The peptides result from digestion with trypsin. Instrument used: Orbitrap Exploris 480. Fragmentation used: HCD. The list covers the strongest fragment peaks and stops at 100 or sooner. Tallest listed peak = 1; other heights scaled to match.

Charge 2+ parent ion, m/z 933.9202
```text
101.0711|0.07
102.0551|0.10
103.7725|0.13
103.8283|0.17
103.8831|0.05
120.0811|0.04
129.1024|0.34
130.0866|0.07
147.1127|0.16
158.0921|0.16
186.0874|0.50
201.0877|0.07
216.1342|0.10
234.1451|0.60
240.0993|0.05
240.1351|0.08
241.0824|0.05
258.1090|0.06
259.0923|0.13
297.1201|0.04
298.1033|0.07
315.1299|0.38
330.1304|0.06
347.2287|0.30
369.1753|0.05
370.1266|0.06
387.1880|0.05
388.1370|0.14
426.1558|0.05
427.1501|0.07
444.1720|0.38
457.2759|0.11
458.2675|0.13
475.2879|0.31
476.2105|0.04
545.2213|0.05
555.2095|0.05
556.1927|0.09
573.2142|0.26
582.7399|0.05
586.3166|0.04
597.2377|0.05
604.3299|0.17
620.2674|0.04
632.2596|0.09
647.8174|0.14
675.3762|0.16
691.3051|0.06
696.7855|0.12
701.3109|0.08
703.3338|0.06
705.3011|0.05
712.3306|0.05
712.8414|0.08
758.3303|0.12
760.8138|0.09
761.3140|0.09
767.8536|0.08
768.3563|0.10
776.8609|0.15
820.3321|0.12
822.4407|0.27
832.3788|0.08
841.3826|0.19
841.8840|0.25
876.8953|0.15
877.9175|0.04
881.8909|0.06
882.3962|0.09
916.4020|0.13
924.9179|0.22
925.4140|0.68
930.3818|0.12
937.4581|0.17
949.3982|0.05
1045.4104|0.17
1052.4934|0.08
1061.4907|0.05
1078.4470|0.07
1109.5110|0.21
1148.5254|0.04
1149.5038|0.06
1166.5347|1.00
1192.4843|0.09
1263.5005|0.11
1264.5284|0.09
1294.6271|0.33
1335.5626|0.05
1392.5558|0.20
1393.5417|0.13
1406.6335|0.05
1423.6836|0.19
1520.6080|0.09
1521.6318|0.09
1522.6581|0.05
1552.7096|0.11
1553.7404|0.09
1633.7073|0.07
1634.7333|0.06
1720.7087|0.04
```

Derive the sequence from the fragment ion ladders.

The precursor sits at m/z 933.9202 with charge 2+, so the neutral mass is 1865.826 Da.

We read the y series from the C-terminus, starting from water plus a proton (19.018):
y1 147.1127: +128.0949 = K
y2 234.1451: +87.0324 = S
y3 347.2287: +113.0836 = L/I
y4 475.2879: +128.0592 = Q
y5 604.3299: +129.0420 = E
y7 822.4407: +218.1108 = maybe A + F; order not shown
y8 937.4581: +115.0174 = D
y9 1052.4934: +115.0353 = D
y10 1109.5110: +57.0176 = G
y11 1166.5347: +57.0237 = G
y12 1294.6271: +128.0924 = K
y13 1423.6836: +129.0565 = E
y14 1552.7096: +129.0260 = E
MH+ minus the last y ion: 314.12 = maybe Q + W; order not shown

b fragments, read from the N-terminus, starting with one proton (1.007):
b2 186.0874: +185.0801 = maybe A + N, or G + Q; order not shown
b3 315.1299: +129.0425 = E
b4 444.1720: +129.0421 = E
b5 573.2142: +129.0422 = E
b6 701.3109: +128.0967 = K
b7 758.3303: +57.0194 = G
b9 930.3818: +172.0515 = maybe D + G; order not shown
b10 1045.4104: +115.0286 = D
b11 1192.4843: +147.0739 = F
b13 1392.5558: +200.0715 = maybe A + E, or C + P; order not shown
b14 1520.6080: +128.0522 = Q
b15 1633.7073: +113.0993 = L/I
End of the b ladder to MH+ - H2O: 215.12 = maybe K + S; order not shown

The complement of y 604.3299 lies 71.03 from b 1192.4843: A

Together the steps give (185.0801 Da)EEEKGGDDFAEQLSK, with each open stretch written as its mass. Leu and Ile weigh the same, so both are written L.

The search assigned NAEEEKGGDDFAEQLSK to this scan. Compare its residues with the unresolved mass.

185.0801 = NA (calculated 185.080)
Its calculated mass is 1865.828 Da, and the precursor gives 1865.826.

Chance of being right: 99%
Fragment assignments: 101.0711 Imm-Q, 102.0551 Imm-E, 120.0811 Imm-F, 129.1024 y1-H2O+, 130.0866 y1-NH3+, 147.1127 y1+, 158.0921 a2+, 186.0874 b2+, 201.0877 int. AE, 216.1342 y2-H2O+, 234.1451 y2+, 240.0993 int. EQ-H2O, 241.0824 int. EE-H2O, 258.1090 int. EQ, 259.0923 int. EE, 297.1201 b3-H2O+, 298.1033 b3-NH3+, 315.1299 b3+, 330.1304 int. AEE, 347.2287 y3+, 369.1753 int. EEK-H2O, 370.1266 int. EEE-H2O, 387.1880 int. EEK, 388.1370 int. EEE, 427.1501 b4-NH3+, 444.1720 b4+, 457.2759 y4-H2O+, 458.2675 y4-NH3+, 475.2879 y4+, 476.2105 int. FAEQ, 545.2213 a5+, 555.2095 b5-H2O+, 556.1927 b5-NH3+, 573.2142 b5+, 586.3166 y5-H2O+, 604.3299 y5+, 632.2596 b12++, 647.8174 y12++, 696.7855 b13++, 701.3109 b6+, 703.3338 y13-H2O++, 712.3306 y13++, 758.3303 b7+, 760.8138 b14++, 761.3140 b14++ iso1, 767.8536 y14-H2O++, 768.3563 y14-NH3++, 776.8609 y14++, 822.4407 y7+, 832.3788 y15-H2O++, 841.3826 y15++, 841.8840 y15++ iso1, 876.8953 y16++, 924.9179 parent-H2O++, 925.4140 parent-NH3++, 930.3818 b9+, 937.4581 y8+, 1045.4104 b10+, 1052.4934 y9+, 1109.5110 y10+, 1148.5254 y11-H2O+, 1149.5038 y11-NH3+, 1166.5347 y11+, 1192.4843 b11+, 1263.5005 b12+, 1294.6271 y12+, 1392.5558 b13+, 1406.6335 y13-NH3+, 1423.6836 y13+, 1520.6080 b14+, 1552.7096 y14+, 1633.7073 b15+